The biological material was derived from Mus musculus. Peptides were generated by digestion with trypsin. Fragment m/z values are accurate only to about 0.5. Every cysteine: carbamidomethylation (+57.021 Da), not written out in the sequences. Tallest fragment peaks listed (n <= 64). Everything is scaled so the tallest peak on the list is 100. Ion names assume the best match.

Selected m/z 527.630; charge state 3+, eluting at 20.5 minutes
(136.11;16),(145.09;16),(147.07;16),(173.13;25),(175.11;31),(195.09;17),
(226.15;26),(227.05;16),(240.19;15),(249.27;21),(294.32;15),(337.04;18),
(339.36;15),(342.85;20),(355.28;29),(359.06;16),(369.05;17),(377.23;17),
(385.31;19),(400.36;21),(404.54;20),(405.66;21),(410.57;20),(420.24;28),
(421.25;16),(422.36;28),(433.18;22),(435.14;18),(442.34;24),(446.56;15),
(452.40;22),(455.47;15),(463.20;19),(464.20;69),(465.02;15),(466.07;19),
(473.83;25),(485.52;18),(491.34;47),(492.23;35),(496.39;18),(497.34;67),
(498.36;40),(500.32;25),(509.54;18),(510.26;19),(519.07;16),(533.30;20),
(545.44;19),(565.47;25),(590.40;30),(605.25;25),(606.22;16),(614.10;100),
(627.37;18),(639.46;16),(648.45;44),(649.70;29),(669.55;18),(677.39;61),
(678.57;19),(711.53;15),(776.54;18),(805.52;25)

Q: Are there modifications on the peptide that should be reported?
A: Negative.

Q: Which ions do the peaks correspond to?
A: y1 at 175.11, y4 at 420.24, y5 at 491.34, y6 at 590.40, y7 at 677.39, y7++ at 339.36, y8 at 805.52, y11++ at 565.47, y12++ at 614.10, b2 at 226.15, b3 at 355.28, b4 at 452.40, b6 at 648.45, b7 at 776.54, b9++ at 496.39

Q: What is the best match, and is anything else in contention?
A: KPEPPVKQSVATSGR
Confidence in the match: 99%
Lower-ranked matches: none found

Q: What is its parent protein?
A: ATPase MORC2A (Morc2a, Q69ZX6), residues 720 to 734.